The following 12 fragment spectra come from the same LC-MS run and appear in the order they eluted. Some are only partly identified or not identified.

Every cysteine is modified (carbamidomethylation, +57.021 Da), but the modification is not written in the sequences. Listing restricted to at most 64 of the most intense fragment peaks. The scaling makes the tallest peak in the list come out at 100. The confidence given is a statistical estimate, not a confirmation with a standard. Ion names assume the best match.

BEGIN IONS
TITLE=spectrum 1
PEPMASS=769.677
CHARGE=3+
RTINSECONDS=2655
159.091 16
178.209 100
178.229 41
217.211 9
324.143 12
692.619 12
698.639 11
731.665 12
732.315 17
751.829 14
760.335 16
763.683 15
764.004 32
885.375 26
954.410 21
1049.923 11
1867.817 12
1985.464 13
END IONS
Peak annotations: y12++ 760.335, y14++ +SY 885.375, y12-NH3++ 751.829, parent-H2O+++ 763.683, parent-NH3+++ 764.004, imm. W 159.091
Assignment: LTWHSYPSEDDDKKDDK[GG]N [30%]; else LTWHSYPSEDDDK[GG]KDDKN [15%]; else LTWHSYPSEDDDKK[GG]DDKN [15%]
These differ only in where the modification sits.
Measured neutral mass: 2306.009 Da

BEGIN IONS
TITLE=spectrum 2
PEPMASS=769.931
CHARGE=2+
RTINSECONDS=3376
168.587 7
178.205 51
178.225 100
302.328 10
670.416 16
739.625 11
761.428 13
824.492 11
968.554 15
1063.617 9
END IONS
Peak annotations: y7 824.492, y9 +SG 968.554, y10-H2O 1063.617, parent-NH3++ 761.428
Assignment: ETLNISGPPLK[GG]AGK [55%]; else ETLNISGPPLKAGK[GG] [5%]
These differ only in where the modification sits.
Measured neutral mass: 1537.847 Da

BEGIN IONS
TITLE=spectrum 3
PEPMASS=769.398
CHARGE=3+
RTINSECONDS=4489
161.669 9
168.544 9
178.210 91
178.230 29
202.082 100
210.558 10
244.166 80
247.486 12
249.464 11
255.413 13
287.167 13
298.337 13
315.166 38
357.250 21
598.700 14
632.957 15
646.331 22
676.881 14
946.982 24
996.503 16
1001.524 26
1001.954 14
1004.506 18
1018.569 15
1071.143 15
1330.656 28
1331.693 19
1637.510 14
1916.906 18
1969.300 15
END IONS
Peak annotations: y2 +PK 244.166, y3 +I 357.250, y5 +CE 646.331, y15++ 946.982, y16++ +V 996.503, b2 +SN 202.082, b3 +I 315.166, a3 287.167
Assignment: SNIVTSINFSK[GG]NQLCEIPK [90%]
Modifications: a diglycine remnant of ubiquitin on K11
Measured neutral mass: 2305.172 Da

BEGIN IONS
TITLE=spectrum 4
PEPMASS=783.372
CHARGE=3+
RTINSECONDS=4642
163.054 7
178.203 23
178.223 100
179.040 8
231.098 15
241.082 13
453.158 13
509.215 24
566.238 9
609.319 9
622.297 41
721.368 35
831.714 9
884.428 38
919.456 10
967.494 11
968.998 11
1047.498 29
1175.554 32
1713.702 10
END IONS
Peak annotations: y4 509.215, y5 +L 622.297, y6 +V 721.368, y7 +Y 884.428, y8 +Y 1047.498, y9 +Q 1175.554, b2-H2O 241.082, a2 231.098
Assignment: EEETLDTIK[GG]QYYVLCSSR [90%]
Modifications: a diglycine remnant of ubiquitin on K9
Measured neutral mass: 2347.094 Da

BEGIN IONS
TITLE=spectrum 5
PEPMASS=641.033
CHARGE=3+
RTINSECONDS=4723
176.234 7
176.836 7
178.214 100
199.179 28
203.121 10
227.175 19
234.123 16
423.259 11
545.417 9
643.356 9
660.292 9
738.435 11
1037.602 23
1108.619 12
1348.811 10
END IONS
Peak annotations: y3 +LYK 423.259, y6 +TTI 738.435, y8 +GK[GG] 1037.602, y9 +A 1108.619, b2 +IL 227.175, a2 199.179
Assignment: ILMVGLDAAGK[GG]TTILYK [90%]
Modifications: a diglycine remnant of ubiquitin on K11
Measured neutral mass: 1920.077 Da

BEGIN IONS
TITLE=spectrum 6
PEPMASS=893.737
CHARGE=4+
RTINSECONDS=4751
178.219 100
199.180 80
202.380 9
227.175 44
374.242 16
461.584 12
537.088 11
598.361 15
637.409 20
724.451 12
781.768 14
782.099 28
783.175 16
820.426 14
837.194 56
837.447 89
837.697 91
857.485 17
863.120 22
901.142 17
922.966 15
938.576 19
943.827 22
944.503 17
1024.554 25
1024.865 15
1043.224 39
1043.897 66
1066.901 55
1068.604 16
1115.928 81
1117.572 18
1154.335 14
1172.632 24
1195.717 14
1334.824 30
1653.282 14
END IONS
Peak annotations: y5 637.409, y8 +STL 938.576, y10 +KE 1195.717, y10++ 598.361, y14++ 857.485, y20+++ 781.768, y22+++ +ED 863.120, y26+++ 1043.224, y27+++ +A 1066.901, y28+++ +F 1115.928, y28++++ 837.194, b2 +LI 227.175, b3 +F 374.242, b26+++ 1024.865, a2 199.180, y20+++ iso1 782.099, y28++++ iso1 837.447, y28++++ iso2 837.697
Assignment: LIFAGK[GG]QLEDGRTLSDYNIQKESTLHLVLR [90%]
Modifications: a diglycine remnant of ubiquitin on K6
Measured neutral mass: 3570.919 Da

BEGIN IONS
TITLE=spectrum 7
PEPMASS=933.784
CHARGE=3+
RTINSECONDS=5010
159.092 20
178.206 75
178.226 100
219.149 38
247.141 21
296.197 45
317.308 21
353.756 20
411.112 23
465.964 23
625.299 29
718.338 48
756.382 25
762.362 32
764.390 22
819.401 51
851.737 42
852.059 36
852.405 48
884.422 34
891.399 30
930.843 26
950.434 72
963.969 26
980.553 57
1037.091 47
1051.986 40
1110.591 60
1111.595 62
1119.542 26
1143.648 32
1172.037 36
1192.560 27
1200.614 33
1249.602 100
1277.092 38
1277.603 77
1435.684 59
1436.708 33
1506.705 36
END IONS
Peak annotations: y7 762.362, y8 +G 819.401, y9 +M 950.434, y10 +K[GG] 1192.560, y11 +G 1249.602, y11++ 625.299, y12 +W 1435.684, y12++ 718.338, y13 +A 1506.705, y20++ 1172.037, y22++ +PL 1277.092, y22+++ 851.737, b2 +VF 247.141, b22++ 1277.603, a2 219.149, imm. W 159.092
Assignment: VFPLSCAVQQYAWGK[GG]MGSNSEVAR [90%]
Modifications: a diglycine remnant of ubiquitin on K15
Measured neutral mass: 2798.330 Da

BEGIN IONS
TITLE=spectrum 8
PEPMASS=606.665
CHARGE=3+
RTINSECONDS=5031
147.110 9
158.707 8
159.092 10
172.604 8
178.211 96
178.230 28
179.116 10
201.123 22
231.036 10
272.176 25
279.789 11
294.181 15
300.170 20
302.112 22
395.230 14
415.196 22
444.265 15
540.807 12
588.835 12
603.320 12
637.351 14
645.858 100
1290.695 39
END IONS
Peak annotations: y1 +K 147.110, y2 +F 294.181, y3 +T 395.230, y10 1290.695, y10++ 645.858, b2 +LW 300.170, b3 +D 415.196, y10-NH3++ 637.351, a2 272.176, int. WD 302.112, imm. W 159.092
Assignment: LWDIPNSK[GG]EILTFK [90%]
Modifications: a diglycine remnant of ubiquitin on K8
Measured neutral mass: 1816.973 Da

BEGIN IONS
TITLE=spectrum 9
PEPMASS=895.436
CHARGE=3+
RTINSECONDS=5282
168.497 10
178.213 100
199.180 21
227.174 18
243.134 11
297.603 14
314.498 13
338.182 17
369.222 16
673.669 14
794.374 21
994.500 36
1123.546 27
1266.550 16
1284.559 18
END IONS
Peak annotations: y2 +YR 338.182, y6 794.374, y8 +VT 994.500, y9 +E 1123.546, b2 +LE 243.134, y10-NH3 1266.550
Assignment: LENLK[GG]SLDLFNCEVTNLNDYR [90%]
Modifications: a diglycine remnant of ubiquitin on K5
Measured neutral mass: 2683.286 Da

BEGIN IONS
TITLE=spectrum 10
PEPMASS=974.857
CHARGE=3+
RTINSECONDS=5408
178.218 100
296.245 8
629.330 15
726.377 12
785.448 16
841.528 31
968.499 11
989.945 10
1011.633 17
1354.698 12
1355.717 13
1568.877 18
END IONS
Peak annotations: y9 841.528, y11 +GI 1011.633, y17 1568.877, b5 629.330, b6 +P 726.377, b12 1354.698
Assignment: DGTLK[GG]PGDTIIEPTSGNTGIGLALAAAVR [60%]
Measured neutral mass: 2921.549 Da

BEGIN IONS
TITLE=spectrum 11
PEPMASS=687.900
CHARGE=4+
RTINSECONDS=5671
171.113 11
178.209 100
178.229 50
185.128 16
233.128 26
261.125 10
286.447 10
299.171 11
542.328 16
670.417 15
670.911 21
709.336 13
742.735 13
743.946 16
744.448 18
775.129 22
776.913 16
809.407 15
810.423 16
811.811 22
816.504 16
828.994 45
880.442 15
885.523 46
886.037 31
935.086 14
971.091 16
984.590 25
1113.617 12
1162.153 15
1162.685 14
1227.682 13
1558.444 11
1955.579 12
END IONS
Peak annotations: y5 542.328, y6 +K 670.417, y9 +GSA 885.523, y10 +V 984.590, y13++ +FLK[GG] 743.946, y15++ +GI 828.994, y17++ +VL 935.086, b2 +AV 171.113, b3 +Q 299.171, b8 809.407, b9 +A 880.442, y13++ iso1 744.448
Assignment: AVQQPDGLAVLGIFLK[GG]VGSAKPGLQK [90%]
Modifications: a diglycine remnant of ubiquitin on K16
Measured neutral mass: 2747.571 Da

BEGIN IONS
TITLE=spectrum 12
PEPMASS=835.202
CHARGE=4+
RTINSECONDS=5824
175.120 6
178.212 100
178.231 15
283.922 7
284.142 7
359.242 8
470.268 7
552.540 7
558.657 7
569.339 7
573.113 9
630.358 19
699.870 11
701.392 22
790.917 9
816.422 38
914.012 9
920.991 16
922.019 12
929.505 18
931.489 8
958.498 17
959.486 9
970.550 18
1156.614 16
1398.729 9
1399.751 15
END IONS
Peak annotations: y1 +R 175.120, y3 +AL 359.242, y6 +GVD 630.358, y7 +A 701.392, y8 +D 816.422, y9 +I 929.505, y11 +NL 1156.614, y17++ 920.991, y18++ +V 970.550, b8 958.498, b13 1398.729, b13++ 699.870, b15-H2O++ 790.917
Assignment: DKYPNLQVIGGNVVTAAQAK[GG]NLIDAGVDALR [90%]
Modifications: a diglycine remnant of ubiquitin on K20
Measured neutral mass: 3336.779 Da

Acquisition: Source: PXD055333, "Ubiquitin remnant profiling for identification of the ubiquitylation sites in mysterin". This one is from Homo sapiens. Sample conditions: strain: HEK293T; material: cells; genotype: mysterin ATPase mutant (K2426A/K2775A) overexpression; extract: K-ε-GG ubiquitin remnant peptide enrichment. Cleaved with trypsin. The measurements used Orbitrap Fusion Lumos as the mass spectrometer and HCD for fragmentation.